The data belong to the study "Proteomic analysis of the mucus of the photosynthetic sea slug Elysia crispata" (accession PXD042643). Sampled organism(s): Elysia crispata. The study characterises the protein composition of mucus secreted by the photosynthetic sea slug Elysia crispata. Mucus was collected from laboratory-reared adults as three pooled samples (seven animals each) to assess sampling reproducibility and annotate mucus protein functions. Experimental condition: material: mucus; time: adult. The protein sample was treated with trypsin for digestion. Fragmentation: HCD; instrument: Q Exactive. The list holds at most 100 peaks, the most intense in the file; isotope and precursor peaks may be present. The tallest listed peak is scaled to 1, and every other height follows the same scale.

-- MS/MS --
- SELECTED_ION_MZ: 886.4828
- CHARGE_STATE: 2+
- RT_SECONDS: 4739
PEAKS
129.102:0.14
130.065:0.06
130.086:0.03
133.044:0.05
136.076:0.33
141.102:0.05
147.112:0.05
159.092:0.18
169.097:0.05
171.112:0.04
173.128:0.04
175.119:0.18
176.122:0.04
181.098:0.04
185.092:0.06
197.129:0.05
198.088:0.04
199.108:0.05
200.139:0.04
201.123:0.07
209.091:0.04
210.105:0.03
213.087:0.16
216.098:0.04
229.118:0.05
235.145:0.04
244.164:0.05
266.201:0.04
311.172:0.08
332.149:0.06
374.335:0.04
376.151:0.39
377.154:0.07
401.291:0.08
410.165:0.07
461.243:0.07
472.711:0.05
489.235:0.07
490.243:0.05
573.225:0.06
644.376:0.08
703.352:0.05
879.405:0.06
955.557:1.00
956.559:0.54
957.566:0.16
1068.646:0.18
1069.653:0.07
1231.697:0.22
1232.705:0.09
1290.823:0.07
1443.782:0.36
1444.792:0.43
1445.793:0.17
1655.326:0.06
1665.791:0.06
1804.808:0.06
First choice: ISQPDYLPTLQDILR, 99%
Formula: C80H130N20O25 | Precursor error: -0.3 ppm | Bonds covered: 8 of 14 | Source protein: Guanine nucleotide-binding protein subunit alpha (RRG08_058861, A0AAE1CPV6) | Residues whose order the peaks leave open: I1-S2, P4-D5, P8-L10, Q11-D12
What each peak is: immonium Y = 136.076; int. PT-CO = 171.112; a2 = 173.128; y1 = 175.119; y1 isotope = 176.122; int. PT-H2O = 181.098; int. PD-CO = 185.092; int. SQ-H2O = 198.088; int. PT = 199.108; b2 = 201.123; int. PD = 213.087; int. SQ = 216.098; int. DI = 229.118; b3-H2O = 311.172; int. PDY = 376.151; int. PDY isotope = 377.154; y3 = 401.291; int. PDYL = 489.235; y5 = 644.376; y8 = 955.557; y8 isotope = 956.559; y8 2nd isotope = 957.566; y9 = 1068.646; y9 isotope = 1069.653; y10 = 1231.697; y10 isotope = 1232.705; y12 = 1443.782; y12 isotope = 1444.792; y12 2nd isotope = 1445.793